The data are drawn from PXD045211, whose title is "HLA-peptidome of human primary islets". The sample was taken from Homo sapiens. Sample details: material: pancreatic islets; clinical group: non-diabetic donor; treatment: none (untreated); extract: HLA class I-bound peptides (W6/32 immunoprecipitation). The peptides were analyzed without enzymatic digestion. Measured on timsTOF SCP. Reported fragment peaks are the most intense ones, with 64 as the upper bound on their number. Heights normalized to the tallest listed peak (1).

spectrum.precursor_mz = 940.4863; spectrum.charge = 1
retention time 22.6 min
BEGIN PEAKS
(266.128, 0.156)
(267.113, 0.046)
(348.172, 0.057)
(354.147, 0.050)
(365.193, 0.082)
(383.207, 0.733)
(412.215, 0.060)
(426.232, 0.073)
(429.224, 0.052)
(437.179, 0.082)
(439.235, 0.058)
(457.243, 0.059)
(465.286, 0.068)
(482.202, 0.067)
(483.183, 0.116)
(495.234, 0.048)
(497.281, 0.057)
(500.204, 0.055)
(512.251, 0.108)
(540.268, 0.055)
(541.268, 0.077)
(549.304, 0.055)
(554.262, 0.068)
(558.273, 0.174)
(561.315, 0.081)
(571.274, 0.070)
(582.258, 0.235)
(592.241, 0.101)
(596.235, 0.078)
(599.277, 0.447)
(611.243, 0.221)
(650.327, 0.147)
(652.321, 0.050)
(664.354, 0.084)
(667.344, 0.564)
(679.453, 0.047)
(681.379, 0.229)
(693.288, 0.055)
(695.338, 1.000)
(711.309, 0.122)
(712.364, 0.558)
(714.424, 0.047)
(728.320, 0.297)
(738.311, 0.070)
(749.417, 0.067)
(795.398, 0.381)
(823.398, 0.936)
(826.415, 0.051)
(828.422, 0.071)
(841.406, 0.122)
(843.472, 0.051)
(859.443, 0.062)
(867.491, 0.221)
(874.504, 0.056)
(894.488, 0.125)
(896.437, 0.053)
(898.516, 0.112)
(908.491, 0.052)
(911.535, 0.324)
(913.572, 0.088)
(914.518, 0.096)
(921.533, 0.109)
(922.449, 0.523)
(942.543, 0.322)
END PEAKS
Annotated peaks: 383.207: y3 +HQV | 512.251: y4 +E | 599.277: y5 +S | 728.320: y6 +E | 429.224: b4 | 558.273: b5 +E | 695.338: b6 +H | 823.398: b7 +Q | 365.193: y3-H2O | 495.234: y4-NH3 | 582.258: y5-NH3 | 711.309: y6-NH3 | 540.268: b5-H2O | 667.344: a6 | 795.398: a7 | 922.449: p-H2O | 266.128: internal HQ | 267.113: internal EH | 354.147: internal SEH | 482.202: internal SEHQ | 483.183: internal ESEH
Call: LVESEHQV
Conf.: 99%
Mods: none
Molecular formula: C40H65N11O15
Calculated monoisotopic mass: 939.4662 Da
Precursor error: +13.7 ppm
Intensity explained: 57%
Bond coverage: 6 of 7
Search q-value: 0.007
Species: Homo sapiens